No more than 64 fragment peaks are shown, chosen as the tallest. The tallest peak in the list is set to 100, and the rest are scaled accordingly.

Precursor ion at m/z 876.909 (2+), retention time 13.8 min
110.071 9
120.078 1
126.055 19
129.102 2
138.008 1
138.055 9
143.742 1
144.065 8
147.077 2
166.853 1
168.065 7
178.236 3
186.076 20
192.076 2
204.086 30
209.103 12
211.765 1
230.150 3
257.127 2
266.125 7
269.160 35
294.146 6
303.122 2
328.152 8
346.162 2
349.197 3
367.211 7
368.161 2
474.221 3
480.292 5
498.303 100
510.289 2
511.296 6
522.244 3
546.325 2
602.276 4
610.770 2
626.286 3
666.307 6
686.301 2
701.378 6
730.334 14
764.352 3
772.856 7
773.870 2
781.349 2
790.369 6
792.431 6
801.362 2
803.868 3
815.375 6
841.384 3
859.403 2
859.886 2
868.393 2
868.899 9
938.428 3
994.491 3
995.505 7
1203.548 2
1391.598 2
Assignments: {"y1 +Q": 147.077, "y2 +F": 294.146, "y6": 815.375, "y12(2+)": 772.856, "y13(2+) +H": 841.384, "b2 +AH": 209.103, "b3 +H": 346.162, "b4 +Q": 474.221, "b5 +Q": 602.276, "b6 +Q": 730.334, "b7 +A": 801.362, "b8 +H": 938.428, "b10 +HQ": 1203.548, "b11(2+) +Q": 666.307, "b13(2+) +QF": 803.868, "y12-17(2+)": 764.352, "b3-18": 328.152, "prec-17(2+)": 868.393, "Imm-H": 110.071}
Peptide matches: {"AHHQQQAHHQQQFQ": "99%"}
Bonds covered: 12 of 13
Protein: Multiple coagulation factor deficiency protein 2 homolog (LOC103511356, A0A1S3D4L1)
Position in protein: 39-52
Measured neutral mass: 1751.803 Da
Residues whose order the peaks leave open: H9-Q10

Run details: Sample from Diaphorina citri. Protease digestion: not performed. Instrument: Orbitrap Fusion Lumos.